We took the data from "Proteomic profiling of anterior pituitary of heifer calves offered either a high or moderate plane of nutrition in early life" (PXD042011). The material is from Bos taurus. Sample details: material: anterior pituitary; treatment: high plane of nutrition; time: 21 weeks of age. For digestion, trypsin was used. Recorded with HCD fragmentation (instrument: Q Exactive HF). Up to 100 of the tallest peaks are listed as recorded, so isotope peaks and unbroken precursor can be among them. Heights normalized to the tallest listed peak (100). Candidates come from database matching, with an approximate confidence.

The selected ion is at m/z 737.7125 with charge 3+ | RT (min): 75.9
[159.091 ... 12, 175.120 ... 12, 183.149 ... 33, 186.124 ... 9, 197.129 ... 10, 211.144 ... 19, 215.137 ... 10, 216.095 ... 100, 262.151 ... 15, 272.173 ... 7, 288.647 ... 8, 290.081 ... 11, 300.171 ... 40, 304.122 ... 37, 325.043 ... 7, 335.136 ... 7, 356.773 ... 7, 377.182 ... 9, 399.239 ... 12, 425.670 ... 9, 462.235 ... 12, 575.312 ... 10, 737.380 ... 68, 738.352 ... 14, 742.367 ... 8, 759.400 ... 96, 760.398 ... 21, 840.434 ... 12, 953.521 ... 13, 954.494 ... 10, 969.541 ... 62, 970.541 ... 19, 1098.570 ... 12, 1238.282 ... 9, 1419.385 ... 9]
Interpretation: LWVQQGQLC[+57.0215]EPLPSLAESR (99%)
Theoretical neutral mass: 2210.1154 Da | Mass error: +0.1 ppm | Order not fixed by the main ion series: L1-W2, Q4-Q7, P11-L12, P13-S14, A16-E17
Assignments:
| m/z | ion |
|---|---|
| 759.400 | y7 |
| 969.541 | y9 |
| 300.171 | b2 |
| 183.149 | internal-PL-CO |
| 760.398 | y7 iso1 |
| 211.144 | internal-PL |
| 970.541 | y9 iso1 |
| 262.151 | y2 |
| 953.521 | b8 |
| 159.091 | immonium W |
| 399.239 | b3 |
| 1098.570 | y10 |
| 840.434 | b7 |
| 175.120 | y1 |
| 462.235 | y4 |
| 290.081 | internal-C[+57.0215]E |
| 575.312 | y5 |
| 742.367 | y7-NH3 |
| 272.173 | a2 |